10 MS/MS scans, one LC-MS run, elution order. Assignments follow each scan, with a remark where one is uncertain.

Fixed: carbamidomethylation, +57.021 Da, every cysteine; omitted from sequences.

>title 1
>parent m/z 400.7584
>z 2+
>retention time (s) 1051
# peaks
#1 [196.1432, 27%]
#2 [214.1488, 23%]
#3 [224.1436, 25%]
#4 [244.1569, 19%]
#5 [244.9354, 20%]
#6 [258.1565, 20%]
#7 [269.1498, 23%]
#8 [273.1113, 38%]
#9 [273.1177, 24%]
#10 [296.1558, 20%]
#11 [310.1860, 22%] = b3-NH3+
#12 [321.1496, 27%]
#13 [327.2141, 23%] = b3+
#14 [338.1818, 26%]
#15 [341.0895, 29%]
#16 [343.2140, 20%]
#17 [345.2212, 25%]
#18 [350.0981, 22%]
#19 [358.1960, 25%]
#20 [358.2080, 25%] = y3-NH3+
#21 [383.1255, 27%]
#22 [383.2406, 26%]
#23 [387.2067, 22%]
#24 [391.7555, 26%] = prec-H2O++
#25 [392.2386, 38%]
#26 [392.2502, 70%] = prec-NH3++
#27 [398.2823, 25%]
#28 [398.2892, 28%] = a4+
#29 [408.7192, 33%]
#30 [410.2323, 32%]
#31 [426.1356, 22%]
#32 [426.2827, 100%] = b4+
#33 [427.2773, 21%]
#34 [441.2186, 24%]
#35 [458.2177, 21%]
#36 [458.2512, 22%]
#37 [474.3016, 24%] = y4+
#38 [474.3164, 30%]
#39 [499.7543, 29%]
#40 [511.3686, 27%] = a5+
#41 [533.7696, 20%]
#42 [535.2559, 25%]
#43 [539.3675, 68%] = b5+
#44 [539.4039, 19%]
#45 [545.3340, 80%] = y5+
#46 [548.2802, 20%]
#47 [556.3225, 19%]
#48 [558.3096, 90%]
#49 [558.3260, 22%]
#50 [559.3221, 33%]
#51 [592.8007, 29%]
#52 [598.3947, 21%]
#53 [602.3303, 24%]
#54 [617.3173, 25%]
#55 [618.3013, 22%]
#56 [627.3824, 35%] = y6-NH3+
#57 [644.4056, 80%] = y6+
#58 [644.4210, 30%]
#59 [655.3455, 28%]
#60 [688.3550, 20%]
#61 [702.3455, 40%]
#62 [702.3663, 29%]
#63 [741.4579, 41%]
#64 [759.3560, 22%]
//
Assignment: RVAVISR 0.75
Neutral mass: 799.502 Da

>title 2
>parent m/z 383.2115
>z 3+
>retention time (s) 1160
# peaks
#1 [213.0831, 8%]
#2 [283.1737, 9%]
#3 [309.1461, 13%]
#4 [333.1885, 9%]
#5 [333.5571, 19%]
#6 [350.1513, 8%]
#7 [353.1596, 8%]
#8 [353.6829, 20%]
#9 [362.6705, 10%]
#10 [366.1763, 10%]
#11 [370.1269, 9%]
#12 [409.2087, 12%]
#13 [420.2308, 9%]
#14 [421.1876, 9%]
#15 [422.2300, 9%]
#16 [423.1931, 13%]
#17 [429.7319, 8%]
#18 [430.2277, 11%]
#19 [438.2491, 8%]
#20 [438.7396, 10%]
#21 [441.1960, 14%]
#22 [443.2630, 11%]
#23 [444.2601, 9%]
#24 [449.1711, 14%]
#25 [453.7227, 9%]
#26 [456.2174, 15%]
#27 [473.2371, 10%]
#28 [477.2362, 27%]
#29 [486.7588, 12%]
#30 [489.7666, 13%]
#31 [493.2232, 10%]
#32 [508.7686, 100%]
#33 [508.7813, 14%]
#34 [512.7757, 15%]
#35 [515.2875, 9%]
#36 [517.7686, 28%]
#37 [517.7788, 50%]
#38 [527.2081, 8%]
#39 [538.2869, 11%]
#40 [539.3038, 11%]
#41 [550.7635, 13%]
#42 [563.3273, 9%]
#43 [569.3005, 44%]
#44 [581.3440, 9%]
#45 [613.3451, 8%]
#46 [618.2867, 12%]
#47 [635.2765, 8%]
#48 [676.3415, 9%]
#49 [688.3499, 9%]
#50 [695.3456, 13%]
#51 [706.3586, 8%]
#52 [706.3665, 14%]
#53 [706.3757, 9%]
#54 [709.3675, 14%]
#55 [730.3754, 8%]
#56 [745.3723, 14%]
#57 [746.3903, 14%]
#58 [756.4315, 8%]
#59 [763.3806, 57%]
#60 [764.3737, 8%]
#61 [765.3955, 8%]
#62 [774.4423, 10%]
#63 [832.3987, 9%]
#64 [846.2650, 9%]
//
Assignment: unknown
Neutral mass: 1146.613 Da

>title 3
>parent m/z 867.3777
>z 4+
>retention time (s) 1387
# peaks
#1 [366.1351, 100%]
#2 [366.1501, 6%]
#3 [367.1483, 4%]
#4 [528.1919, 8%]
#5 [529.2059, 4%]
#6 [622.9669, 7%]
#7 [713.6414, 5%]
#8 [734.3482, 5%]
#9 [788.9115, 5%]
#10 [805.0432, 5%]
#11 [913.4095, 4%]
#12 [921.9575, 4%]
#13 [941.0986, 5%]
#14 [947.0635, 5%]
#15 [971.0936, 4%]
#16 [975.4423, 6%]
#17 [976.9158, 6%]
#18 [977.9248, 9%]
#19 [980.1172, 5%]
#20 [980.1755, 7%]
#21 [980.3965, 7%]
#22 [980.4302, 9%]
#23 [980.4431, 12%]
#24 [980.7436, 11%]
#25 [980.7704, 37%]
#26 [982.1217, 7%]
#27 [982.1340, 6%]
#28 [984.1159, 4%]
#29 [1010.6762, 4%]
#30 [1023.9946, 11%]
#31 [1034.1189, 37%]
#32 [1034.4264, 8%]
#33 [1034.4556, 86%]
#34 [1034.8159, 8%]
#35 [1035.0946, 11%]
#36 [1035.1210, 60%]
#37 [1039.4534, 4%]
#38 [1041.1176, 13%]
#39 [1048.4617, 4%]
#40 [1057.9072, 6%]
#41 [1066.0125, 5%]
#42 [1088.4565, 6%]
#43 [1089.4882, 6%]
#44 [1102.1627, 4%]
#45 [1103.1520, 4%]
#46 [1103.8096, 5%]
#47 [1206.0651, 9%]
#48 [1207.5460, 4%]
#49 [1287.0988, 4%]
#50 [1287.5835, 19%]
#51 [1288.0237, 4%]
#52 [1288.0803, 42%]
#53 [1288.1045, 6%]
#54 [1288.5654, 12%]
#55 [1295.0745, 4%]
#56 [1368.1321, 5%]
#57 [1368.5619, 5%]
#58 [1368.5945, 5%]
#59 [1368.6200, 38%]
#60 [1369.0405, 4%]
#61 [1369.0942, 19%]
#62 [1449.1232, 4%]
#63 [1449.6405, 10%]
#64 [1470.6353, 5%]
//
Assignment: no reliable match
Neutral mass: 3465.482 Da

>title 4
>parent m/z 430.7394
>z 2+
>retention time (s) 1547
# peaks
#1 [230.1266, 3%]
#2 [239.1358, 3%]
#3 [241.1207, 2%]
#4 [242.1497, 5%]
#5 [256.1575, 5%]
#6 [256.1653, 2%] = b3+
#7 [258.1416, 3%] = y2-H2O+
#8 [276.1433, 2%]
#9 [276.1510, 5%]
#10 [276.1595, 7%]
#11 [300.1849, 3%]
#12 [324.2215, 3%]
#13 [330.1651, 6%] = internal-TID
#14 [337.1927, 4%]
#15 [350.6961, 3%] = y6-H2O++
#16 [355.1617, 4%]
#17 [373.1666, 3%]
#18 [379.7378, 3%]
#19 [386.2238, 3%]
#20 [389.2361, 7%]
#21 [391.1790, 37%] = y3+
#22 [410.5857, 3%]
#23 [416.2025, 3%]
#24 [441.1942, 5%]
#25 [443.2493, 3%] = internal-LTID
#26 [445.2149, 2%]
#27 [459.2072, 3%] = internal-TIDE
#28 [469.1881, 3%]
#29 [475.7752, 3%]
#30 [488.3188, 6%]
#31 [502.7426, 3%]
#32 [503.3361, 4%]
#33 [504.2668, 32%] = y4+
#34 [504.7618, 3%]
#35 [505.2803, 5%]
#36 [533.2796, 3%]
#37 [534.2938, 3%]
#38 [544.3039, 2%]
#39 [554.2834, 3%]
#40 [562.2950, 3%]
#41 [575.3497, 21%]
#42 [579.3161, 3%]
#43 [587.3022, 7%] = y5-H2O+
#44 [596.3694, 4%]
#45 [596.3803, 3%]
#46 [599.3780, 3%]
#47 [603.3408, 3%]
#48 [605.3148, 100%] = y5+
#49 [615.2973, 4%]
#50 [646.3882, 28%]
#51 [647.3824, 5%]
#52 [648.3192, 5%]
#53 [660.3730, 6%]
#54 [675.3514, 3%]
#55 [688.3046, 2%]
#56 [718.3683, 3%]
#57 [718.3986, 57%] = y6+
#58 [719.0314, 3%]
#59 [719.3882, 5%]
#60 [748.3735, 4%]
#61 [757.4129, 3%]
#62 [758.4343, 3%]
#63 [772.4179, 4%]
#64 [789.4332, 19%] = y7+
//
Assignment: AALTIDEK 0.95
Neutral mass: 859.464 Da

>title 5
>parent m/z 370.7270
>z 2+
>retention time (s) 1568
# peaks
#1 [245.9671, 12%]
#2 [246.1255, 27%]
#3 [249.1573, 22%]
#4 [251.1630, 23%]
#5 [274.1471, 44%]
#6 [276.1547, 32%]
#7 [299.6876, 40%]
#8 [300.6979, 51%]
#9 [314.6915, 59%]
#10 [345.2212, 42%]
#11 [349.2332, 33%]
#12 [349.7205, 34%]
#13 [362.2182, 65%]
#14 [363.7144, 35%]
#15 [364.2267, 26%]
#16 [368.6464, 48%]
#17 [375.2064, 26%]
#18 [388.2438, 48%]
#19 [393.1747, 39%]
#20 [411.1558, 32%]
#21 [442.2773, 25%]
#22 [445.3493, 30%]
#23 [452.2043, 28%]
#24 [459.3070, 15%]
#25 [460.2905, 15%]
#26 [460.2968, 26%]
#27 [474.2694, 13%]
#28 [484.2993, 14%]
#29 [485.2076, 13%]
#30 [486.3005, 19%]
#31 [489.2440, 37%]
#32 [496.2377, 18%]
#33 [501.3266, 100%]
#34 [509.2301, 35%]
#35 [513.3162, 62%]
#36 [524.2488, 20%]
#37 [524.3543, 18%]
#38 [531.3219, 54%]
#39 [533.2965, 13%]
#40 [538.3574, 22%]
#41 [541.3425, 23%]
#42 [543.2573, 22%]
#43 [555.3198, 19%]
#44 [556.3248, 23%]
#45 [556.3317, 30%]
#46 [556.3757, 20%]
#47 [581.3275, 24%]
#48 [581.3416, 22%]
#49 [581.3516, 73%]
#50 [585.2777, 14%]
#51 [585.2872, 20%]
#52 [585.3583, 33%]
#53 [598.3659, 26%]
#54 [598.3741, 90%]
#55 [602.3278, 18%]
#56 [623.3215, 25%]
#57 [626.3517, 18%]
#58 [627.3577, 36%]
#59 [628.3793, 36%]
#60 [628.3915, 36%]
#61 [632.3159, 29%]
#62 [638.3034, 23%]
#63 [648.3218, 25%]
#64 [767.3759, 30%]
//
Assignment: unassigned
Neutral mass: 739.439 Da

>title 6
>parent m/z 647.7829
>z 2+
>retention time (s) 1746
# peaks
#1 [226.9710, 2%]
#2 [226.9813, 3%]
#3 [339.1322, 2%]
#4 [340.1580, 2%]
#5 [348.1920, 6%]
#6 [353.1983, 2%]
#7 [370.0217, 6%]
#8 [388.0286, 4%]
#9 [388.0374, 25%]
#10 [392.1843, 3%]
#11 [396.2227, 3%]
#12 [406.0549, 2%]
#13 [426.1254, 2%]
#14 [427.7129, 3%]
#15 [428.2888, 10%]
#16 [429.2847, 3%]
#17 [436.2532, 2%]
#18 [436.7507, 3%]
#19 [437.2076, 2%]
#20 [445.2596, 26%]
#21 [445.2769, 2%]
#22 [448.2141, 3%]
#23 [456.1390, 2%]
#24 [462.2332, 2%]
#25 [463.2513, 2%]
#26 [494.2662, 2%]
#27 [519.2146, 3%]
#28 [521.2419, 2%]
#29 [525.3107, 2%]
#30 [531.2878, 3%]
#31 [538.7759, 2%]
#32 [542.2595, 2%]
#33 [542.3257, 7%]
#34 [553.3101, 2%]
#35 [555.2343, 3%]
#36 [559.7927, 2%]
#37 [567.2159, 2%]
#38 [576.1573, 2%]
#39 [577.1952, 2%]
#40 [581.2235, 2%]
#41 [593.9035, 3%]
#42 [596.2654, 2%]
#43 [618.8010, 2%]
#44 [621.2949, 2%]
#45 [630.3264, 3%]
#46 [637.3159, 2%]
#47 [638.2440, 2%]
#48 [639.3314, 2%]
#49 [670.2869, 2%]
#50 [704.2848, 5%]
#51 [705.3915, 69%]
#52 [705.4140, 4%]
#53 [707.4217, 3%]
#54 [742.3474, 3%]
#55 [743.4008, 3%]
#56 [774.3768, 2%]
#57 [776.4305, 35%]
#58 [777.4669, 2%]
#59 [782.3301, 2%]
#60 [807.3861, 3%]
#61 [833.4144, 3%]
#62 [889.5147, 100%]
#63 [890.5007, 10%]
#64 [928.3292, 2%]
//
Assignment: unassigned
Neutral mass: 1293.551 Da

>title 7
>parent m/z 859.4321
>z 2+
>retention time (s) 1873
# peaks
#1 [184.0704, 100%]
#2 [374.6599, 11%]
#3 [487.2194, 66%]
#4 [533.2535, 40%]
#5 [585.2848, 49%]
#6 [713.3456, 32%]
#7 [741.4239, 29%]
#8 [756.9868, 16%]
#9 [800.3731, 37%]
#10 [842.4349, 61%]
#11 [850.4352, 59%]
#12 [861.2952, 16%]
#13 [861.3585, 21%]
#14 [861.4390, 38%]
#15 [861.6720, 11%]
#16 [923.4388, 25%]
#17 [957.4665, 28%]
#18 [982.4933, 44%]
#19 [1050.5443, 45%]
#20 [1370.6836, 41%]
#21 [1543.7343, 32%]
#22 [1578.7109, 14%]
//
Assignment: no confident match
Neutral mass: 1716.850 Da

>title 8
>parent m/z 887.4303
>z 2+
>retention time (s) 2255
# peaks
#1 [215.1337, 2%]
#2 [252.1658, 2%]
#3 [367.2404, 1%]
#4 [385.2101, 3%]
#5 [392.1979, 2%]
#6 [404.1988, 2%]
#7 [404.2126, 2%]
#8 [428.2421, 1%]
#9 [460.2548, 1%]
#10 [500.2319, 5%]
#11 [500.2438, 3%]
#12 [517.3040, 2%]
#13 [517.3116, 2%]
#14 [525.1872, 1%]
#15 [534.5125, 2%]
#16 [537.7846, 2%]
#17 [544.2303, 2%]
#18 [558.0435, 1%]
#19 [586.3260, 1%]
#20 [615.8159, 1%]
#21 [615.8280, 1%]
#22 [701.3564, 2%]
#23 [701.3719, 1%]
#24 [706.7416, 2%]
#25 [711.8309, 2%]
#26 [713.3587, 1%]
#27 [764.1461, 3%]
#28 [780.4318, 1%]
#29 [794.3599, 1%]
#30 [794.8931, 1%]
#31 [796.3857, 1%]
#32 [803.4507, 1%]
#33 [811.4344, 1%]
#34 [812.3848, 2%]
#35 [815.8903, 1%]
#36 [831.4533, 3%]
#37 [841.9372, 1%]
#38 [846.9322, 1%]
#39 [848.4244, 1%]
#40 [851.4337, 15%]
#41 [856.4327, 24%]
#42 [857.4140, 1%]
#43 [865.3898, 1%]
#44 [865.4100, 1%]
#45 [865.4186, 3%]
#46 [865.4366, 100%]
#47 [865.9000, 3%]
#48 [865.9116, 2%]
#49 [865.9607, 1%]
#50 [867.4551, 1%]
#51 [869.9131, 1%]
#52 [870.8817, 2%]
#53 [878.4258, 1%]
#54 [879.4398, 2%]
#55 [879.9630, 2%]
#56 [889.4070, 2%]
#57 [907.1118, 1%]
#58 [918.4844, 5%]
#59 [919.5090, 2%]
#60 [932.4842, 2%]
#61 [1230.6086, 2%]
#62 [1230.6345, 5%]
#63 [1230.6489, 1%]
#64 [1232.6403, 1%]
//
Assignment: none found
Neutral mass: 1772.846 Da

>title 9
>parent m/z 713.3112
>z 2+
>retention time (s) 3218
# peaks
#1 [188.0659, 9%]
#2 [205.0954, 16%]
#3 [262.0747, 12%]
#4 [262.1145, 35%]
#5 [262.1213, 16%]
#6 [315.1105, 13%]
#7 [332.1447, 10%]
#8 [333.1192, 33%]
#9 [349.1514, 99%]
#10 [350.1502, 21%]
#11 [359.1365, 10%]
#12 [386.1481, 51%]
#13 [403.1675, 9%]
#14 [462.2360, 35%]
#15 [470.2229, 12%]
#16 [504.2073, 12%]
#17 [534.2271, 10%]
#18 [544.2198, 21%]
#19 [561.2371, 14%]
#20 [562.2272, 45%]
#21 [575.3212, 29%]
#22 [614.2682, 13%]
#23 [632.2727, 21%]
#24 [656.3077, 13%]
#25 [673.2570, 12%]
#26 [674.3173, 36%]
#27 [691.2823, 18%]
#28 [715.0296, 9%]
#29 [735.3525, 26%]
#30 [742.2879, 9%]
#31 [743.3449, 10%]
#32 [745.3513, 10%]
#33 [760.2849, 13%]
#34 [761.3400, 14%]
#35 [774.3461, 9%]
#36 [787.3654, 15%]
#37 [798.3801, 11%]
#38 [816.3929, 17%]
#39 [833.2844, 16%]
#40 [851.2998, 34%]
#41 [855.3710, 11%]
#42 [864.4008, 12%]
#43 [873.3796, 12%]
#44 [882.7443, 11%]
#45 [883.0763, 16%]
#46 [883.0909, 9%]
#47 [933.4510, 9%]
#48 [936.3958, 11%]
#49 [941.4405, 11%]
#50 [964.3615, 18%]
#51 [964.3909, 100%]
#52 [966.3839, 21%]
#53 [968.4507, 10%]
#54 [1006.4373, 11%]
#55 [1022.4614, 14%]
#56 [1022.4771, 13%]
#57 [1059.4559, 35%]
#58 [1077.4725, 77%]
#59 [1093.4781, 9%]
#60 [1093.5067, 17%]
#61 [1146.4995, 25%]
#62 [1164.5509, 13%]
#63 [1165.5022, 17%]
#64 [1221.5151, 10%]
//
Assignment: no confident match
Neutral mass: 1424.608 Da

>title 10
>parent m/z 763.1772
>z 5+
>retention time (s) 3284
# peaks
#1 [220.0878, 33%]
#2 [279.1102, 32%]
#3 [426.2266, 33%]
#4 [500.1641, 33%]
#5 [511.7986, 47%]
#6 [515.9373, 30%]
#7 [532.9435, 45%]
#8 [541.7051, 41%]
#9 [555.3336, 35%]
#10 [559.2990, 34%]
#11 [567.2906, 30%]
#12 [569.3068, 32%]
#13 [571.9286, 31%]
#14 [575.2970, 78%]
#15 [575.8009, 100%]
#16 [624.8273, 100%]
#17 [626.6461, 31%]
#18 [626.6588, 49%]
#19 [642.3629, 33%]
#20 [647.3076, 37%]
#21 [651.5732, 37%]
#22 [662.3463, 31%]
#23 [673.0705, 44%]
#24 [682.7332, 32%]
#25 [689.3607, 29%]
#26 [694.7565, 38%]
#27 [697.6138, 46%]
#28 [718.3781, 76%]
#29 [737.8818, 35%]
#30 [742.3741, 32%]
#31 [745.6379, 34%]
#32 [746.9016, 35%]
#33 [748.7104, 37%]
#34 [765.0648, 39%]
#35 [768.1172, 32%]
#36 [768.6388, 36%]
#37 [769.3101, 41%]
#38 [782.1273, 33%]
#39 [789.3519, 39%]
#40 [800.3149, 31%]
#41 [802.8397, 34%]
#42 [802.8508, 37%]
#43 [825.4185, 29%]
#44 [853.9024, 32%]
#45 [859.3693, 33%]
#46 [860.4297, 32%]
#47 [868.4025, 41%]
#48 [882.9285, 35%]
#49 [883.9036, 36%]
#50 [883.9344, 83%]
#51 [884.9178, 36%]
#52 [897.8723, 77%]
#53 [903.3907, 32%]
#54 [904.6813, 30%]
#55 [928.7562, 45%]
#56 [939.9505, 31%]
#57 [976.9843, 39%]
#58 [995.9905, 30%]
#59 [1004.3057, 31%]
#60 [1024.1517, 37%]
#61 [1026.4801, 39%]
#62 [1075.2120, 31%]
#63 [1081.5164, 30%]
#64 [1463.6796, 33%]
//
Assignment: none found
Neutral mass: 3810.850 Da

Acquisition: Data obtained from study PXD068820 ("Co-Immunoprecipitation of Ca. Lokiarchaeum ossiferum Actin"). Sample from Candidatus Lokiarchaeum ossiferum. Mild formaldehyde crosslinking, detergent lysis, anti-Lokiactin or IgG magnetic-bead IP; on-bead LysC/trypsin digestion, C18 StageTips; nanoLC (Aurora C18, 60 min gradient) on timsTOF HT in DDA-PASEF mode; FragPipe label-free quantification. Sample details: material: formaldehyde-crosslinked cell lysate; treatment: IgG beads (control); extract: immunoprecipitation, on-bead digest. Digestion: trypsin. Measurements were performed with timsTOF HT as the instrument.